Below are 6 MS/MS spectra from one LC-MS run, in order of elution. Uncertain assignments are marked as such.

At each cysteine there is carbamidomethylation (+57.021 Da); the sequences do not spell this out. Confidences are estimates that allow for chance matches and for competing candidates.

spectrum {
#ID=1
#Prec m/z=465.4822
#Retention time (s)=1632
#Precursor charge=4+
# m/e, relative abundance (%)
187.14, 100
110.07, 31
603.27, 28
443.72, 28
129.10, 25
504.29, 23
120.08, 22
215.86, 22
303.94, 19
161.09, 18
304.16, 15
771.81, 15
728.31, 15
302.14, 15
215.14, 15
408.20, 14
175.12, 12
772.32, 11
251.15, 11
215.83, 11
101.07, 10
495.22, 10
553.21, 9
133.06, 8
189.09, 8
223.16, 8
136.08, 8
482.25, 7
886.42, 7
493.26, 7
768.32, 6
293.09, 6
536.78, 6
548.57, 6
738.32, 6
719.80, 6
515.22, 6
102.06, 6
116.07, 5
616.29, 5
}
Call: HIEDSGEKPNTFSNKR
Estimated probability: 90%
Fragment annotation:
  102.06 Imm-E
  110.07 Imm-H
  120.08 Imm-F
  175.12 y1
  223.16 a2
  251.15 b2
  482.25 y8++
  495.22 b4
  504.29 y4
  768.32 b7

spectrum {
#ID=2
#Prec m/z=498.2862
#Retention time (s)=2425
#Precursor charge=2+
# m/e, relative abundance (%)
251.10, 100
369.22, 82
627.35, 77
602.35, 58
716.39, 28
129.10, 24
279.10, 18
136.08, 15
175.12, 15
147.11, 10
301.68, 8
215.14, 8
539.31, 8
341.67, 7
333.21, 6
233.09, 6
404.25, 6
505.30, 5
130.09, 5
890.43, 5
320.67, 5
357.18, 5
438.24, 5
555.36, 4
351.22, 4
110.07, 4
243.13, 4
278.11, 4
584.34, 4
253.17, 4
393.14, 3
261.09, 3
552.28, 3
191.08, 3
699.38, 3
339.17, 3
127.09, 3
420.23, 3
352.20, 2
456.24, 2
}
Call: IRIEDPPR
Estimated probability: 85%
Fragment annotation:
  175.12 y1
  253.17 b2-NH3
  351.22 y3-H2O
  352.20 y3-NH3
  369.22 y3
  627.35 b5
Likely also present: DYNPTASVK, 2+, precursor 497.75. Ions: y1 147.11, b2 279.10, y3 333.21, b3 393.14, y4 404.25, y5 505.30, y6 602.35, y7 716.39

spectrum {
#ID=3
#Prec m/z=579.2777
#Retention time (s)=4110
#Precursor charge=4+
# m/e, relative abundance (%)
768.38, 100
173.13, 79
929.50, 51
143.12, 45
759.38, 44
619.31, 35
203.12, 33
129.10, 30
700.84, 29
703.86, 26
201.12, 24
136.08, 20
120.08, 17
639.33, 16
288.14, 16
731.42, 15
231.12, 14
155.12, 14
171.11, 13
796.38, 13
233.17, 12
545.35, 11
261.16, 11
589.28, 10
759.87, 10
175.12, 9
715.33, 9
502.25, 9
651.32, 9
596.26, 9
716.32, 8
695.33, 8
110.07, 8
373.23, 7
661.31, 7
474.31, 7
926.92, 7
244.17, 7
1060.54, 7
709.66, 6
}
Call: AVYKEFQQSNWHTVGCGFR
Estimated probability: 90%
Fragment annotation:
  110.07 Imm-H
  120.08 Imm-F
  136.08 Imm-Y
  143.12 a2
  171.11 b2
  175.12 y1
  589.28 b10-H2O++
  596.26 y5
  695.33 y6
  715.33 y17+++
  716.32 y12-NH3++
  796.38 y7
  926.92 y15++

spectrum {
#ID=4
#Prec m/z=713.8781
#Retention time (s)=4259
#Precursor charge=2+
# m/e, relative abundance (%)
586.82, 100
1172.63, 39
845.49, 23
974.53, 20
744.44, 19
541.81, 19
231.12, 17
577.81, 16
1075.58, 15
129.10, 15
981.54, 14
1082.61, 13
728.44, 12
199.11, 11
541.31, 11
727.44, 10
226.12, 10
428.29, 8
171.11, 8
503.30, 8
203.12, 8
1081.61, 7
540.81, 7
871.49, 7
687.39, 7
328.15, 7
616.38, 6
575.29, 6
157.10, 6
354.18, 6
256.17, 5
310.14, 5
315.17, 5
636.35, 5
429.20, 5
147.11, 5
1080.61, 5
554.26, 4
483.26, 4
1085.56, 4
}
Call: AKDMPPLMDPALK
Estimated probability: 90%
Fragment annotation:
  129.10 y1-H2O
  147.11 y1
  315.17 b3
  428.29 y4
  981.54 y9
Likely also present: VGVPTETGALTLNR, 2+, precursor 714.40. Ions: b2 157.10, b3 256.17, y4 503.30, y7 744.44, y8 845.49, y9 974.53, y10 1075.58, y11 1172.63

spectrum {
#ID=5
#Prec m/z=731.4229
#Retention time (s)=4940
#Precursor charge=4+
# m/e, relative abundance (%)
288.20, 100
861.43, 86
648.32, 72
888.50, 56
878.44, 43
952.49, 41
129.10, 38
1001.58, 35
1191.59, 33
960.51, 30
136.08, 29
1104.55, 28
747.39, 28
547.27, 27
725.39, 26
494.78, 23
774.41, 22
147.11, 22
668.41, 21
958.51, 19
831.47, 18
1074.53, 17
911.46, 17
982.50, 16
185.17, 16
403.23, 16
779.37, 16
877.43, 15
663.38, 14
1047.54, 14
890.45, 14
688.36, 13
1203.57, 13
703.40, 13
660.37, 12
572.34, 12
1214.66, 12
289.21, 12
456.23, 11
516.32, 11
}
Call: VIQLNREELSSLKPILTPSTGAGVGSKK
Estimated probability: 60%
Fragment annotation:
  129.10 y1-H2O
  147.11 y1
  185.17 a2
  494.78 y11++
  703.40 y8

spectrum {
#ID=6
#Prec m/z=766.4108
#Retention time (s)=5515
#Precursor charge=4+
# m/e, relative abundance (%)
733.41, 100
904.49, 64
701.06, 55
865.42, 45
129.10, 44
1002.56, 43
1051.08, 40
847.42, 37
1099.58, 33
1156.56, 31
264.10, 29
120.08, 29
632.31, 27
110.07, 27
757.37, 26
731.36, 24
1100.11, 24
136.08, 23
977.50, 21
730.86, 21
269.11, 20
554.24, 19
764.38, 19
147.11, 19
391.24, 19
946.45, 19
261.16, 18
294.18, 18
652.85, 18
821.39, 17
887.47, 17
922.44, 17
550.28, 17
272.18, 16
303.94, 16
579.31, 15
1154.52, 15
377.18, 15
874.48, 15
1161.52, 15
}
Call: HMPTSPITPPPVPGERPPSSMVPSILVNK
Estimated probability: 90%
Fragment annotation:
  110.07 Imm-H
  129.10 y1-H2O
  147.11 y1
  261.16 y2
  269.11 b2
  294.18 PPV internal
  391.24 PPPV internal
  554.24 b5
  701.06 y20+++
  733.41 y21+++
  764.38 b7
  847.42 b8-H2O
  865.42 b8
  904.49 y17++
  1002.56 y19++
  1051.08 y20++

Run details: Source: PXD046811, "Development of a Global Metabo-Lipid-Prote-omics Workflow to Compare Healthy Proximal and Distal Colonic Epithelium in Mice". The sample derives from Mus musculus. Experimental condition: genotype: wild type; health: healthy. Proteolytic enzyme: trypsin. MS/MS on Q Exactive HF-X, fragmentation by HCD.